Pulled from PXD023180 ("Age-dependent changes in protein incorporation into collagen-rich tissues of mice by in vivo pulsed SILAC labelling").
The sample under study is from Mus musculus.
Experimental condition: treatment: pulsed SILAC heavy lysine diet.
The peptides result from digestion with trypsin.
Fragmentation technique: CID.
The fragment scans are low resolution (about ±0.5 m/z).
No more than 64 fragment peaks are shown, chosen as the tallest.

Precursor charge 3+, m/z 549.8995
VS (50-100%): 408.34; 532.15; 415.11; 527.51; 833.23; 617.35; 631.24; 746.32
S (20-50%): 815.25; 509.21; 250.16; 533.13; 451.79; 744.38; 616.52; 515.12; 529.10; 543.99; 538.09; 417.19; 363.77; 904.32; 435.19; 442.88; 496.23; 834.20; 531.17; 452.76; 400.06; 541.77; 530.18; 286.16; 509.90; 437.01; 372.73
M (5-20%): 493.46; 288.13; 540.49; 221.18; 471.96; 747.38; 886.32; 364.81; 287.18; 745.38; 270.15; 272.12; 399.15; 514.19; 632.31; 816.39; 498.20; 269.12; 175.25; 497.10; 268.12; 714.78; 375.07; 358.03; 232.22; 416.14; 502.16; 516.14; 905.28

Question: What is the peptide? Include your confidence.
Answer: RGVSESQASDSEGHSD (prob. 0.99)

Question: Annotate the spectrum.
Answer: 221.18: y2+ | 358.03: y3+ | 415.11: y4+ | 631.24: y6+ | 833.23: y8+ | 417.19: y8++ | 904.32: y9+ | 529.10: b5+ | 744.38: b7+ | 372.73: b7++ | 815.25: b8+ | 408.34: b8++ | 451.79: b9++ | 509.21: b10++ | 617.35: b12++ | 714.78: b14++ | 746.32: y7+ or y15++ | 416.14: y4+ iso1 | 632.31: y6+ iso1 | 745.38: b7+ iso1 | 816.39: b8+ iso1 | 834.20: y8+ iso1 | 905.28: y9+ iso1